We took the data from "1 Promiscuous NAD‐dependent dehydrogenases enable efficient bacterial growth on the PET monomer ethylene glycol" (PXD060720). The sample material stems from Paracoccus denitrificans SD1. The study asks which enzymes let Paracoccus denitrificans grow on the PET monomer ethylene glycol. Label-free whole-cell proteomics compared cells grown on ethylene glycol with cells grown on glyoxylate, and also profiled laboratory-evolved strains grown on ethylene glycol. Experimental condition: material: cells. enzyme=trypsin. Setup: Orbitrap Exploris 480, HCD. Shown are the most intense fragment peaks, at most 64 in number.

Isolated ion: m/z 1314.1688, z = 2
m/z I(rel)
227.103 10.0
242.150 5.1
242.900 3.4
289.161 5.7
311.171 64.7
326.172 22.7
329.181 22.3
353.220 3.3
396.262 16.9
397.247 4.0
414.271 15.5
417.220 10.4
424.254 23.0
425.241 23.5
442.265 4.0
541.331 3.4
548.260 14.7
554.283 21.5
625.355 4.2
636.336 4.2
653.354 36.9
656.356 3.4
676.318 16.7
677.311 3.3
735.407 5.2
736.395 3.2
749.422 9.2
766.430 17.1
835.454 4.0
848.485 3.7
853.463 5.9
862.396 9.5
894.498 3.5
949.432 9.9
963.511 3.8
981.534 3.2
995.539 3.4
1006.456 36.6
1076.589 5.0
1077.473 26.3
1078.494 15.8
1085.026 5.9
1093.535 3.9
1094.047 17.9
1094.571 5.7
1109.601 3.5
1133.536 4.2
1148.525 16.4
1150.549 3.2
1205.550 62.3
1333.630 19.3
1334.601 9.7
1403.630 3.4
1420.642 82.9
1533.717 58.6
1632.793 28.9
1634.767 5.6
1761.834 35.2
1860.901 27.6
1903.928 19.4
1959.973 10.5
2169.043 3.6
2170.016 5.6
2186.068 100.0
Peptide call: AGLSIPEVVEVISQGAAGSWQMQNR
Assignment confidence: 99%
Other candidates: n/a
Molecular formula: C113H183N33O37S
Theoretical neutral mass: 2626.3173 Da
Precursor error: +2.2 ppm
Intensity explained: 78%
Bonds covered: 18 of 24
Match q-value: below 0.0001
Taxon: Paracoccus denitrificans
Observed mass: 2626.323 Da
Residues whose order the peaks leave open: A1-L3, P6-E7, S13-Q14, N24-R25
Labelled peaks:
- 289.161: y2
- 417.220: y3
- 548.260: y4
- 676.318: y5
- 862.396: y6
- 949.432: y7
- 1006.456: y8
- 1148.525: y10
- 1205.550: y11
- 1420.642: y13
- 1533.717: y14
- 1632.793: y15
- 1761.834: y16
- 1860.901: y17
- 1959.973: y18
- 2186.068: y20
- 1093.535: y20^2
- 242.150: b3
- 329.181: b4
- 442.265: b5
- 995.539: b10
- 2169.043: y20-17
- 1085.026: y20-17^2
- 311.171: b4-18
- 424.254: b5-18
- 749.422: b8-18
- 848.485: b9-18
- 1076.589: b11-18
- 414.271: a5
- 227.103: internal PE
- 326.172: internal PEV
- 425.241: internal PEVV
- 554.283: internal PEVVE
- 653.354: internal PEVVEV